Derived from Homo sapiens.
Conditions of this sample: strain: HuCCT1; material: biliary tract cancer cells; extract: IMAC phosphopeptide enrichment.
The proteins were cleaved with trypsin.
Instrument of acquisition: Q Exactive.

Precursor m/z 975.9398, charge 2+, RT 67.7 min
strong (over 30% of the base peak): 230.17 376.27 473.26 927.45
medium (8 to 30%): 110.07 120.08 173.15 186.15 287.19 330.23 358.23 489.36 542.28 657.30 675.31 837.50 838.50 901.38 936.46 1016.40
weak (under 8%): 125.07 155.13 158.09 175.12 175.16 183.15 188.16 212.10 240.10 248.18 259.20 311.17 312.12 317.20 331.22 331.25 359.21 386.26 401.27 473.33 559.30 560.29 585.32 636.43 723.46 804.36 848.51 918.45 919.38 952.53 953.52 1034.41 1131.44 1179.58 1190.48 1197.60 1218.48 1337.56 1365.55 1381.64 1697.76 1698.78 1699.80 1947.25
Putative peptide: (tmt)-GADS(ph)DEDDNSFLK(tmt)
Assignment confidence: confident
Other contenders: none close
Theoretical neutral mass: 1949.8661 Da
Precursor mass error: -0.6 ppm
Cleavages seen: 9 of 12
Taxon: Homo sapiens
Order not fixed by the main ion series: S4-D7
Ion assignments: 120.08 = imm(F), 230.17 = intact tag, 259.20 = a1, 287.19 = b1, 330.23 = a2, 358.23 = b2, 376.27 = y1, 473.26 = b3, 489.36 = y2, 542.28 = b4-H3PO4, 636.43 = y3, 657.30 = b5-H3PO4, 723.46 = y4, 837.50 = y5, 901.38 = b7-H3PO4, 952.53 = y6, 1016.40 = b8-H3PO4, 1179.58 = y8-NH3